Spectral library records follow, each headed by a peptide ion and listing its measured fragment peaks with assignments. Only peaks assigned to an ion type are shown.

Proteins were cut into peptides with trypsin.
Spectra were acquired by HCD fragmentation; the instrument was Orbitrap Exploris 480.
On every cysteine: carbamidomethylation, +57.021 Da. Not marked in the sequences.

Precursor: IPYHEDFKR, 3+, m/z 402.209
110.071(30.0) [imm H]  120.081(13.4) [imm F]  136.076(10.4) [imm Y]
175.119(27.9) [y1]  225.644(30.9) [y3++]  303.213(7.1) [y2]
364.513(46.2) [y8+++]  398.183(10.6) [internal PYH]  416.208(89.0) [y6++]
450.284(11.4) [y3]  497.740(53.8) [y7++]  537.260(6.2) [y8-H2O++]
546.266(100.0) [y8++]  565.307(13.3) [y4]  642.249(8.9) [internal PYHED]
694.351(40.7) [y5]  831.409(44.8) [y6]  994.472(12.3) [y7]
P(correct): 0.99

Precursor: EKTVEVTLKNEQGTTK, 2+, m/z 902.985
129.102(19.3) [y1-H2O]  240.133(22.5) [b2-H2O]  248.159(9.1) [y2]
258.144(16.5) [b2]  359.192(14.4) [b3]  406.229(10.4) [y4]
440.249(9.6) [b4-H2O]  458.261(9.1) [b4]  534.285(10.0) [y5]
569.292(7.2) [b5-H2O]  587.303(10.4) [b5]  668.360(10.0) [b6-H2O]
686.370(14.1) [b6]  723.889(8.9) [y13++]  765.413(8.1) [y14-H2O++]
774.417(38.8) [y14++]  777.372(24.4) [y7]  787.424(6.4) [b7]
829.937(7.2) [b15++]  838.456(12.9) [y15++]  882.493(7.0) [b8-H2O]
893.981(100.0) [precursor-H2O++]  900.501(9.1) [b8]  905.465(27.1) [y8]
1018.551(20.0) [y9]  1028.593(8.0) [b9]  1119.598(49.2) [y10]
1218.667(31.0) [y11]  1271.686(6.0) [b11]  1347.711(35.4) [y12]
1446.781(13.2) [y13]  1547.824(12.0) [y14]
P(correct): 0.99

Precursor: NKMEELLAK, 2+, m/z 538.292
129.102(100.0) [y1-H2O]  130.086(15.0) [y1-NH3]  147.113(31.1) [y1]
201.123(24.0) [y2-NH3]  218.150(19.9) [y2]  226.118(15.2) [b2-NH3]
481.273(11.5) [y8++]  529.781(16.0) [precursor-NH3++]  702.404(16.6) [y6]
727.343(19.0) [b6-H2O]  833.441(49.4) [y7]
P(correct): 0.99

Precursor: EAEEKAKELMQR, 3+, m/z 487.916
102.055(26.0) [a1]  104.052(3.9) [imm M]  173.092(13.3) [a2]
175.119(9.5) [y1]  183.076(12.7) [b2-H2O]  201.086(5.9) [b2]
303.177(10.5) [y2]  312.118(4.3) [b3-H2O]  402.723(3.7) [y6++]
434.217(26.6) [y3]  438.241(6.4) [y7++]  444.902(5.9) [y11+++]
449.219(9.1) [b8-H2O++]  481.912(100.0) [precursor-H2O+++]  502.289(12.9) [y8++]
505.761(4.2) [b9-H2O++]  547.301(23.8) [y4]  557.805(7.0) [y9-H2O++]
566.810(14.1) [y9++]  622.325(11.8) [y10-H2O++]  631.330(18.7) [y10++]
640.293(7.6) [b6-H2O]  658.328(3.9) [y5-H2O]  666.849(12.7) [y11++]
676.344(21.3) [y5]  804.438(5.4) [y6]  875.474(7.6) [y7]
P(correct): 0.99

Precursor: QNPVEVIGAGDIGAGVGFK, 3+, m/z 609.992
101.071(23.9) [a1]  102.055(20.3) [imm E]  120.081(52.1) [imm F]
129.102(45.5) [y1-H2O]  147.113(35.6) [y1]  214.119(20.8) [internal GVG]
326.170(28.1) [internal PVE]  351.207(21.9) [y3]  568.276(23.2) [b5]
635.350(100.0) [y7]  667.341(59.5) [b6]  748.428(33.8) [y8]
920.483(56.2) [y10]  991.514(36.6) [y11]  1048.534(37.2) [y12]
P(correct): 0.99